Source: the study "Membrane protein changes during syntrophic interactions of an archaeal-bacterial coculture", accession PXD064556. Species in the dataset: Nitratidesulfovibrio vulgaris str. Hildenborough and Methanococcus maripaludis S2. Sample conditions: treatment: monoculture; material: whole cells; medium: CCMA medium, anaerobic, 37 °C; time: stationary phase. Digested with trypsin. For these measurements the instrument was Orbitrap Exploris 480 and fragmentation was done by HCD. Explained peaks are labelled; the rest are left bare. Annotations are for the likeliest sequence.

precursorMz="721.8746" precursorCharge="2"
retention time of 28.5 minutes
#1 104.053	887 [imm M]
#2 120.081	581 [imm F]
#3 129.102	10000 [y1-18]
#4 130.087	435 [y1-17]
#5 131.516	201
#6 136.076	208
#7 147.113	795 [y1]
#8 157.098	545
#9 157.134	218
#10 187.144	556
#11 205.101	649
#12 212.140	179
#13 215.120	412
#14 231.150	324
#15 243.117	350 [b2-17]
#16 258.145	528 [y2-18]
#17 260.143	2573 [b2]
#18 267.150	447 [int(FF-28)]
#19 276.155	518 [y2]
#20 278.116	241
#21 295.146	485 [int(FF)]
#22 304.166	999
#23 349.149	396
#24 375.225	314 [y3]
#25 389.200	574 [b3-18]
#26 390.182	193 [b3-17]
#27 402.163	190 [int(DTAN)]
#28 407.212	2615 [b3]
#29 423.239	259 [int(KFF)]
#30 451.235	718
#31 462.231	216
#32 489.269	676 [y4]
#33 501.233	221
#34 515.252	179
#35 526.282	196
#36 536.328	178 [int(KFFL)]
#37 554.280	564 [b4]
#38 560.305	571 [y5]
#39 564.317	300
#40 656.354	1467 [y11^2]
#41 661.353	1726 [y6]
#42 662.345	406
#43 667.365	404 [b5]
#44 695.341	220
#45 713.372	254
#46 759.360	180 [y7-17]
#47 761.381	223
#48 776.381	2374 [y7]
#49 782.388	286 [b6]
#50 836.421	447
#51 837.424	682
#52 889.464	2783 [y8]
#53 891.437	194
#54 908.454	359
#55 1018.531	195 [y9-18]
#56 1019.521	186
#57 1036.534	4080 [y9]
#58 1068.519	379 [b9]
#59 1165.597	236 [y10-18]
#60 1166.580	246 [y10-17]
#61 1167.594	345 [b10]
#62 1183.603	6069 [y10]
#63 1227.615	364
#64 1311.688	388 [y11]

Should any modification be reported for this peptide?
No reportable modification.

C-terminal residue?
K, that is, lysine.

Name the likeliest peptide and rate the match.
MKFFLDTANVEK
Match confidence: 99%
Other contenders: none in contention

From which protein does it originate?
Probable transaldolase (tal, Q6LXP1, Methanococcus maripaludis), residues 1 to 12.

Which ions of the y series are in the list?
y1, y2, y3, y4, y5, y6, y7, y8, y9, y10 and y11.

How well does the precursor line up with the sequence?
m/z (calc) = 721.8710; error = +4.9 ppm.

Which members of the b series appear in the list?
b2, b3, b4, b5, b6, b9 and b10.